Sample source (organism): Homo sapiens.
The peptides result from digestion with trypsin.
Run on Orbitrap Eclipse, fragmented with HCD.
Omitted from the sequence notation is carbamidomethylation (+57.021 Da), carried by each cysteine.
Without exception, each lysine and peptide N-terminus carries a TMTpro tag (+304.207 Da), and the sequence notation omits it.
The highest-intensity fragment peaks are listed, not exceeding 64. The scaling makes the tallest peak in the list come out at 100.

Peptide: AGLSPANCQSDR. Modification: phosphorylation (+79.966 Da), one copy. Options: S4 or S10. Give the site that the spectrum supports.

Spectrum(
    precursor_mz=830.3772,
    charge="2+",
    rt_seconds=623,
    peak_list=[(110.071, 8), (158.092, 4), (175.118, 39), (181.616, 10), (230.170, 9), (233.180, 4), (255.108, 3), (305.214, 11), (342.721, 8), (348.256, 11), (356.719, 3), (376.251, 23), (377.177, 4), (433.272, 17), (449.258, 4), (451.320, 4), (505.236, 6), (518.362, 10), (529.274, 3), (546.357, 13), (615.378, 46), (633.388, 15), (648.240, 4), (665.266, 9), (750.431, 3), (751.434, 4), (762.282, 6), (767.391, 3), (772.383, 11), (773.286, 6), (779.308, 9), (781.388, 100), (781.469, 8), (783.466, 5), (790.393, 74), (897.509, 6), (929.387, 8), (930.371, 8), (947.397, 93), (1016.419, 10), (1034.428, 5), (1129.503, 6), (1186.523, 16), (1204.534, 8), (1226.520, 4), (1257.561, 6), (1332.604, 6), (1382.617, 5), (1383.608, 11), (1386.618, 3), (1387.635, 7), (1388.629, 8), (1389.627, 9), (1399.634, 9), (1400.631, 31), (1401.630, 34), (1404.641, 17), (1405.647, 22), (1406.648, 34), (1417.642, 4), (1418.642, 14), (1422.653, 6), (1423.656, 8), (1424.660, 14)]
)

The residue carrying it is S4: AGLS(+79.97)PANCQSDR. There is a fit between y5 at 665.266, y6 at 779.308 and y8 at 947.397 and S4, and none between y5 at 665.266, y6 at 779.308 and y8 at 947.397 and S10.

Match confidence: firm, 99%
Labelled peaks:
158.09,y1-NH3
175.12,y1
305.21,tag ion
348.26,a1
376.25,b1
377.18,y3
433.27,b2
505.24,y4
518.36,a3
546.36,b3
615.38,b4-H3PO4
648.24,y5-NH3
665.27,y5
762.28,y6-NH3
779.31,y6
781.39,p-H3PO4 2+
783.47,b6-H3PO4
897.51,b7-H3PO4
929.39,y8-H2O
930.37,y8-NH3
947.40,y8
1016.42,y9-H3PO4
1129.50,y10-H3PO4
1186.52,y11-H3PO4